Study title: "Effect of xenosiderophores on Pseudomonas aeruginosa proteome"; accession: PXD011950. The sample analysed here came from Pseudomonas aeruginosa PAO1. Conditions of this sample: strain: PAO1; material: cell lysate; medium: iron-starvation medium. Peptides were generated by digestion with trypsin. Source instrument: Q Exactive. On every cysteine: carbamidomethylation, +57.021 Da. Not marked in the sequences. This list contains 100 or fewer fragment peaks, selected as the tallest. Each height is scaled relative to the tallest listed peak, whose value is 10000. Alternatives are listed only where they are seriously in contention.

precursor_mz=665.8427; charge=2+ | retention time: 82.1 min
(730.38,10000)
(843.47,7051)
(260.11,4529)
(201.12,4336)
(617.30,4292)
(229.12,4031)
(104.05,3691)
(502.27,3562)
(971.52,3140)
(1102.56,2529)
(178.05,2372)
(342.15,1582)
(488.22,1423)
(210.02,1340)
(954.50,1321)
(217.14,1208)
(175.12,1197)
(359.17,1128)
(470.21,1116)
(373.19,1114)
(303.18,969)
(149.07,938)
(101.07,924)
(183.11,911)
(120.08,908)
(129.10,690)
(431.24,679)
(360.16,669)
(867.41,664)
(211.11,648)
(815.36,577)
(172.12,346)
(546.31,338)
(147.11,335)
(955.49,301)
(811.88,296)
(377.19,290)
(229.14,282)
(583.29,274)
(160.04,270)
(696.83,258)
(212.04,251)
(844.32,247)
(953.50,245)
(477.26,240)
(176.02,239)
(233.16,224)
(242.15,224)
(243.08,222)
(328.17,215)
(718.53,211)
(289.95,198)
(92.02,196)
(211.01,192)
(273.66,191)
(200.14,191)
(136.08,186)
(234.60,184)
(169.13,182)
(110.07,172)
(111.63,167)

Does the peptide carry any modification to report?
None to report.

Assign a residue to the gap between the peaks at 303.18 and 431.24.
Difference 128.06, in line with glutamine (Q) (residue mass 128.06).

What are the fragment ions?
175.12 = y1 +R; 303.18 = y3 +GA; 431.24 = y4 +Q; 502.27 = y5 +A; 617.30 = y6 +D; 730.38 = y7 +I; 843.47 = y8 +I; 971.52 = y9 +Q; 1102.56 = y10 +M; 229.12 = b2 +EV; 360.16 = b3 +M; 488.22 = b4 +Q; 954.50 = y9-NH3; 477.26 = y9-H2O²⁺; 211.11 = b2-H2O; 342.15 = b3-H2O; 470.21 = b4-H2O; 583.29 = b5-H2O; 201.12 = a2; 242.15 = internal QI; 260.11 = internal MQ; 359.17 = internal VMQ; 373.19 = internal MQI; 101.07 = immonium Q; 104.05 = immonium M

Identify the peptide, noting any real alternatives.
EVMQIIDAQGAR - high

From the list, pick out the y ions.
y1, y3, y4, y5, y6, y7, y8, y9 and y10.